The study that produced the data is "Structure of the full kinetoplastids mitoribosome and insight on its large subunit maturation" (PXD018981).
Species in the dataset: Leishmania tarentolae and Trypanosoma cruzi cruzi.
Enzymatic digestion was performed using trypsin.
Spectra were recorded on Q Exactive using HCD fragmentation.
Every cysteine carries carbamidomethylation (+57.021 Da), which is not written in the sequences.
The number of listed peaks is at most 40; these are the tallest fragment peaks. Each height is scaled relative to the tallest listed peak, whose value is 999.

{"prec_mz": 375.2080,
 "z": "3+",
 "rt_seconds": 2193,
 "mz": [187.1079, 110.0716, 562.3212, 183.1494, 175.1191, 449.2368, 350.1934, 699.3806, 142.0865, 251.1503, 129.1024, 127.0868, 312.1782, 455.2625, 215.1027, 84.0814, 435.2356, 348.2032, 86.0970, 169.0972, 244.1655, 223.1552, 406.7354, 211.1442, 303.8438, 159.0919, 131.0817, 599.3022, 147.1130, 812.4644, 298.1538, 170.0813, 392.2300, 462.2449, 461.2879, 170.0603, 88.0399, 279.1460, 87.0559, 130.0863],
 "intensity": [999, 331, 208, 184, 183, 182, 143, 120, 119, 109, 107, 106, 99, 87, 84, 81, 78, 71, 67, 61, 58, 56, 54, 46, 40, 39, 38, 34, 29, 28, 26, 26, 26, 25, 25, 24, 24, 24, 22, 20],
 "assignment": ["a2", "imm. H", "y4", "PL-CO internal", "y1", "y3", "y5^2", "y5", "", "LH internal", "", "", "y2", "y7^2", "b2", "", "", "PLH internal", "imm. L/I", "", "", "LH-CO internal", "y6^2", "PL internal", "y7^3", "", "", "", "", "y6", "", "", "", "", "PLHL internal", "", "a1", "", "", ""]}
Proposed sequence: DVPLHLHHR, very strong
Modified residues: none | Chemical formula: C50H78N18O12 | Theoretical neutral mass: 1122.6047 Da | Precursor error: -2.2 ppm | Intensity explained: 77% | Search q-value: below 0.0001 | Protein: Pseudouridylate synthase RPUSD4, mitochondrial (LtaPh_0102800, A0A640K7I0) | Protein's organism: Leishmania tarentolae | Observed mass: 1122.602 Da